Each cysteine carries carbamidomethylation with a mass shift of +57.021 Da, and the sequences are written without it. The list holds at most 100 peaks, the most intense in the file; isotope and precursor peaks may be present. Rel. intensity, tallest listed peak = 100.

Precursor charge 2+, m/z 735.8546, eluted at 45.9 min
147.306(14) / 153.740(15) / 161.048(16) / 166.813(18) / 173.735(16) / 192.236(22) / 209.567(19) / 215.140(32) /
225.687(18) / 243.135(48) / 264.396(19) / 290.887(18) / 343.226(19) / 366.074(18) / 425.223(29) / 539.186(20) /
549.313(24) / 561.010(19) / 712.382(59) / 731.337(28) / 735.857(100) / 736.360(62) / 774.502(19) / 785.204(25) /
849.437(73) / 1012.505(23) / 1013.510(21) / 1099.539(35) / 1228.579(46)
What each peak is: y4+ at 549.313; y5+ at 712.382; y6+ at 849.437; y6++ at 425.223; y7+ at 1012.505; y8+ at 1099.539; y9+ at 1228.579; b2+ at 243.135; a2+ at 215.140; parent++ at 735.857; parent++ M+1 at 736.360; y7+ M+1 at 1013.510
Top hit: LEESYHYQVFR
Conf.: 99%
Not ruled out: none
Theoretical neutral mass: 1469.6939 Da
Mass error: +0.5 ppm
Intensity explained: 63%
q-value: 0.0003
Observed mass: 1469.695 Da
Residues the ladder does not order: L1-E2, Q8-R11

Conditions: The digest was prepared with trypsin. Spectra from Orbitrap Fusion Lumos.